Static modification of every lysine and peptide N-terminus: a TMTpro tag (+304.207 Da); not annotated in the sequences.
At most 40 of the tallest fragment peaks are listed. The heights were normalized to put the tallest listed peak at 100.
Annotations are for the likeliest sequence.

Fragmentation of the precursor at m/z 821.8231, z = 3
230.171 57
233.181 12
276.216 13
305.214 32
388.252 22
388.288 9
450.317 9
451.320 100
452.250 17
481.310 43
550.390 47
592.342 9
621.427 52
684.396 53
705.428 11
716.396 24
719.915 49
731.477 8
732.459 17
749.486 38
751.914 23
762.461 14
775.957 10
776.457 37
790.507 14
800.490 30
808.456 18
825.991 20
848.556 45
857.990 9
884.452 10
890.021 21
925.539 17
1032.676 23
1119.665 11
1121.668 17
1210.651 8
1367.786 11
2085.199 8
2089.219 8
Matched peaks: 451.320 (y1 +K) | 550.390 (y2 +V) | 621.427 (y3 +A) | 749.486 (y4 +Q) | 848.556 (y5 +V) | 1032.676 (y7 +AI) | 790.507 (y9(2+) +KD) | 452.250 (b1 +M(ox)) | 884.452 (b5) | 716.396 (b7(2+) +KD) | 751.914 (b8(2+) +A) | 808.456 (b9(2+) +I) | 857.990 (b10(2+) +V) | 731.477 (y4-18) | 732.459 (y4-17) | 592.342 (b3-64) | 705.428 (b4-64) | 1367.786 (b7-64) | 800.490 (parent-64(3+)) | 305.214 (cleaved tag)
Top hit: M(ox)FGIDKDAIVQAVK, 0.99
Calculated monoisotopic mass: 2462.4389 Da; Precursor mass error: +3.5 ppm; Intensity explained: 55%; Cleavages seen: 9 of 13; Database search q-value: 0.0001; Precursor neutral mass: 2462.447 Da; Order taken from the database: F2-D5, K6-D7

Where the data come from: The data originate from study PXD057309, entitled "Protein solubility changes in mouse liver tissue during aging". The sample analysed here came from Mus musculus. Sample details: run type: fraction series; material: liver; fraction: 15. Digestion enzyme: trypsin. Mass spectrometer: Orbitrap Exploris 480. Fragmentation method: HCD.